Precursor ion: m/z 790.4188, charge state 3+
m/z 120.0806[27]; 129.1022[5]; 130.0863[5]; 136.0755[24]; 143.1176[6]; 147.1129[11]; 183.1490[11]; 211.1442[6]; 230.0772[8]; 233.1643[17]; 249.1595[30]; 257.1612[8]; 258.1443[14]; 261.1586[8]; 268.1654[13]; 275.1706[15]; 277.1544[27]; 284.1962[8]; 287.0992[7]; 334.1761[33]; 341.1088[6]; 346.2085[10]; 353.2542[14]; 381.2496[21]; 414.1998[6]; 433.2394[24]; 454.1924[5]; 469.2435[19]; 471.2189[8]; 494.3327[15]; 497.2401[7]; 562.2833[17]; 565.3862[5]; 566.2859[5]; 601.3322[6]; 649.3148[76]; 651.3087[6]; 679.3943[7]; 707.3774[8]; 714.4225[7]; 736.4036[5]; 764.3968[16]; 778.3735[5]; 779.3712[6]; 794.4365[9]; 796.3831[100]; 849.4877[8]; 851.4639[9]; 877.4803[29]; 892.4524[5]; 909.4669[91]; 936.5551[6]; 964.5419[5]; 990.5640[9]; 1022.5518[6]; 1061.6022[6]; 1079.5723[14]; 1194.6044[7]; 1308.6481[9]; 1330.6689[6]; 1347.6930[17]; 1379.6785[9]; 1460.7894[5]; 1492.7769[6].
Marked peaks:
120.0806,F immonium
129.1022,y_1-H2O
130.0863,y_1-NH3
136.0755,Y immonium
147.1129,y_1
183.1490,int(PI-CO)
211.1442,int(PI)
230.0772,int(NN[+0.9840])
233.1643,int(LF-CO)
249.1595,a_2
257.1612,y_2-H2O
258.1443,y_2-NH3
261.1586,int(LF)
268.1654,int(PIG)
275.1706,y_2
277.1544,b_2
284.1962,int(IGI)
287.0992,int(NN[+0.9840]G)
334.1761,b_3
346.2085,y_3
381.2496,int(PIGI)
414.1998,int(IANN[+0.9840])
433.2394,y_4
469.2435,a_4
494.3327,int(PIGII)
497.2401,b_4
562.2833,y_5
649.3148,y_6
707.3774,b_6
736.4036,a_7
764.3968,b_7
778.3735,y_7-H2O
796.3831,y_7
849.4877,a_8
877.4803,b_8
909.4669,y_8
990.5640,b_9
1022.5518,y_9
1061.6022,b_10
1079.5723,y_10
1194.6044,y_11
1308.6481,y_12
1330.6689,b_13-NH3
1347.6930,b_13
1379.6785,y_13
1460.7894,b_14
Likeliest peptide: LYGYPIGIIANN[+0.9840]GILFSESAQK [0.95] or LYGYPIGIIAN[+0.9840]NGILFSESAQK [0.05]
Too few site-determining ions to place the modification firmly.
Modifications: deamidation on N12
Molecular formula: C110H169N25O33
Monoisotopic mass: 2368.2315 Da
Share of listed intensity explained: 87%
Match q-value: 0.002
Precursor neutral mass: 2368.235 Da
Residues whose order the peaks leave open: L1-Y2, P5-I6

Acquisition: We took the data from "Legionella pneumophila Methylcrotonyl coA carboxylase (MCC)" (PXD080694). Species listed for the study: Legionella pneumophila subsp. pneumophila and Legionella pneumophila subsp. pneumophila str. Philadelphia 1. Sample conditions: strain: Philadelphia 1 (ATCC 33152); extract: StrepXT affinity purification, SDS-PAGE gel band. Proteins were subjected to digestion with trypsin. The spectra were recorded on Orbitrap Exploris 240.